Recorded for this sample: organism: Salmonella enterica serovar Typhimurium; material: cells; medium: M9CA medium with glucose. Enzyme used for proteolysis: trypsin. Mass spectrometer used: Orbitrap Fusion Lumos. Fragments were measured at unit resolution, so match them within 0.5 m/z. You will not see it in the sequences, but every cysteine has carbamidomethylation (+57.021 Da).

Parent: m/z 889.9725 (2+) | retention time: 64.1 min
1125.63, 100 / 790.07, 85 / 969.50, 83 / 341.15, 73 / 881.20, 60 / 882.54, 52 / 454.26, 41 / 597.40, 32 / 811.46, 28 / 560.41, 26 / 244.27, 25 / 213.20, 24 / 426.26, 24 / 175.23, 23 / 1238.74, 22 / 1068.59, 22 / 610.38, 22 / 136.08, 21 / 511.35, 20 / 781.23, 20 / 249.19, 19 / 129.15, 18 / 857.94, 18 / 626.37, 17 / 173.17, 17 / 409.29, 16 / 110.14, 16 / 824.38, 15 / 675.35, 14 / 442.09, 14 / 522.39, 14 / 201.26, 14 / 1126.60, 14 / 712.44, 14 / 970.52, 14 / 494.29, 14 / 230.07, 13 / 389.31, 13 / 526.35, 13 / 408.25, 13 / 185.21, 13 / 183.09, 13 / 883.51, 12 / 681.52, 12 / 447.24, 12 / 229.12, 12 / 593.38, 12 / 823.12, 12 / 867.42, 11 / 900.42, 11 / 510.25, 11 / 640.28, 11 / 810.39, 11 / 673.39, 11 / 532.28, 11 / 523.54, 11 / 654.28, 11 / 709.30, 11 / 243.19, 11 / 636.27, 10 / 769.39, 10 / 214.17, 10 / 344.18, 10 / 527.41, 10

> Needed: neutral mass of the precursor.
Neutral mass: 1777.930 Da; formula: (m/z − 1.00728) × 2.

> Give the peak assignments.
Imm-H at 110.14, a2 at 173.17, y1 at 175.23, b2-18 at 183.09, b2 at 201.26, y3 at 389.31, y4 at 526.35, y5 at 597.40, a6 at 626.37, b6 at 654.28, y6 at 712.44, y15^2+ at 790.07, b8 at 810.39, y7 at 811.46, precursor-18^2+ at 881.20, y8 at 882.54, y8 13C at 883.51, y9 at 969.50, y9 13C at 970.52, y10 at 1068.59, y11 at 1125.63, y11 13C at 1126.60, y12 at 1238.74

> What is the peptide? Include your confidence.
- VTPDQLGVSAVDAHTLR 99%

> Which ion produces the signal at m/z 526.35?
What appears at m/z 526.35 is y4, namely the last 4 residues (HTLR), charge 1+.

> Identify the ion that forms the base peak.
m/z 1125.63, ion y11, the last 11 residues (GVSAVDAHTLR), charge 1+.